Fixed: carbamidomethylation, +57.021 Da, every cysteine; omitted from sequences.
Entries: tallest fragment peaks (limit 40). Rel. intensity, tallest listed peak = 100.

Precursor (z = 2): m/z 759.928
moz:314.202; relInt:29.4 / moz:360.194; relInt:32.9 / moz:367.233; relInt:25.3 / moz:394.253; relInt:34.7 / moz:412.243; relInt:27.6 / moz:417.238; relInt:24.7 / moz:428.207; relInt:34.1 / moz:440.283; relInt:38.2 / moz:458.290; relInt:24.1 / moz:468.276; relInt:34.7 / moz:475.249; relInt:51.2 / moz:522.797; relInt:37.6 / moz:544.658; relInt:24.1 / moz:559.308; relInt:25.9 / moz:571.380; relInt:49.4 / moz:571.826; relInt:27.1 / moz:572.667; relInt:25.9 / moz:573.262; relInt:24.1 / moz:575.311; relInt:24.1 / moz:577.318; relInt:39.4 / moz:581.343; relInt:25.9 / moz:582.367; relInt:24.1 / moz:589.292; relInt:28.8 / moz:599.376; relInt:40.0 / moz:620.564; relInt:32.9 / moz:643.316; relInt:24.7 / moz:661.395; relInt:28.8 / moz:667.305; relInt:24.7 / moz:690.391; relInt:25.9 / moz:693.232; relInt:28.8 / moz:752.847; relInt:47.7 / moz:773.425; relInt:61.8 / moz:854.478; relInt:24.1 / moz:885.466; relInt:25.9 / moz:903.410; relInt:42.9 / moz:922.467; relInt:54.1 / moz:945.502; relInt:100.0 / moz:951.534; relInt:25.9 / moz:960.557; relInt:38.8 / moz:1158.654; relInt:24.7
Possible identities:
- TLVATLPTYLNALE, 40%
Neutral mass: 1517.841 Da
Fragment ions: 314.202 = b3 | 367.233 = b4-H2O | 428.207 = y4-H2O | 468.276 = b5-H2O | 559.308 = y5 | 571.380 = a6 | 599.376 = b6 | 960.557 = b9

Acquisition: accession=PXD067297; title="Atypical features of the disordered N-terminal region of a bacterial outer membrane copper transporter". The material is from Caulobacter vibrioides NA1000. Recorded for this sample: strain: NA1000; medium: PYE. Proteolytic enzyme: trypsin. Spectrometer: timsTOF Pro.